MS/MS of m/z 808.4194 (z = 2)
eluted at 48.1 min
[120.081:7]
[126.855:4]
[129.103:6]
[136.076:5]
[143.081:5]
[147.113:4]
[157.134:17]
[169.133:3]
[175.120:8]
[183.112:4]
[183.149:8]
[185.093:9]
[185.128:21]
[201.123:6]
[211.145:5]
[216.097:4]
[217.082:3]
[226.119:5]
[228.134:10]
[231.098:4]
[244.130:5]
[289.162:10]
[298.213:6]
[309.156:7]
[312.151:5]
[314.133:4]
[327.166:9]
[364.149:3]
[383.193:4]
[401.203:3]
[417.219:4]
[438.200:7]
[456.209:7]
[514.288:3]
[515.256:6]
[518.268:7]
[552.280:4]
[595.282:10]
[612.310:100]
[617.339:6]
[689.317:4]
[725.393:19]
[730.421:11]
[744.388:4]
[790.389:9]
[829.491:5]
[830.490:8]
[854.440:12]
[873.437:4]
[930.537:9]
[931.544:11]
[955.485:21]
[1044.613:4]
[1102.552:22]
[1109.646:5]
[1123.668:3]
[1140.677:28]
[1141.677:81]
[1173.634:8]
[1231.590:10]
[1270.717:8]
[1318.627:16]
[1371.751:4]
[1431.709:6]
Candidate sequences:
  AILSEFTEIPPENR - 99%
PTMs: none
Molecular formula: C72H114N18O24
Calculated monoisotopic mass: 1614.8253 Da
Precursor mass error: -0.7 ppm
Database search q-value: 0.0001
Measured neutral mass: 1614.824 Da
Order not fixed by the main ion series: A1-I2, P11-E12
Fragment assignments:
120.081 imm(F)
157.134 a2
175.120 y1
183.112 internal LS-H2O
183.149 internal IP-CO
185.128 b2
201.123 internal LS
211.145 internal IP
217.082 internal SE
231.098 internal TE
289.162 y2
298.213 b3
364.149 internal SEF
438.200 internal PPEN
514.288 b5
515.256 y4
595.282 y5-NH3
612.310 y5
725.393 y6
744.388 b7-H2O
854.440 y7
873.437 b8-H2O
955.485 y8
1102.552 y9
1231.590 y10
1318.627 y11
1431.709 y12

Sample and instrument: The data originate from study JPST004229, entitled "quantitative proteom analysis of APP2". The sample is from Arabidopsis thaliana. Proteolytic enzyme: trypsin. Instrument and fragmentation method: Orbitrap Exploris 480, HCD.